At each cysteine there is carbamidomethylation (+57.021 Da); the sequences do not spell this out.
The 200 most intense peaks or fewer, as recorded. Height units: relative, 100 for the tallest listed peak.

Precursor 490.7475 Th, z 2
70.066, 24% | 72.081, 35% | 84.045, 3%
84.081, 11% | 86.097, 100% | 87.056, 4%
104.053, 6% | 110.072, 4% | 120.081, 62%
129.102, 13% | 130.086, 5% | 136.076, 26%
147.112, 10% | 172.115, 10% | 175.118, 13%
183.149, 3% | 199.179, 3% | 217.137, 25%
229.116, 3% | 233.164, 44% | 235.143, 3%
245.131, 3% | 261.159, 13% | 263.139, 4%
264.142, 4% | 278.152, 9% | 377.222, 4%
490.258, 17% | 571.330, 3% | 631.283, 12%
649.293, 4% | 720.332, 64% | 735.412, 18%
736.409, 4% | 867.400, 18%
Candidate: IFQMEANK
Confidence in the match: 98%
Modifications: none
Calculated mass: 979.4797 Da
Error: +0.8 ppm
Backbone bonds with an ion: 5 of 7
Organism: Plasmodium berghei
Peak assignments:
- imm(E-H2O), 84.05
- imm(K-NH3), 84.08
- imm(L/I), 86.10
- imm(N), 87.06
- imm(M), 104.05
- imm(F), 120.08
- y1-H2O+, 129.10
- y1-NH3+, 130.09
- y1+, 147.11
- a2+, 233.16
- b2+, 261.16
- b5-H2O+, 631.28
- b5+, 649.29
- b6+, 720.33
- y7+, 867.40

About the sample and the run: Peptides were generated by digestion with trypsin. Analysis was carried out on Q Exactive Plus.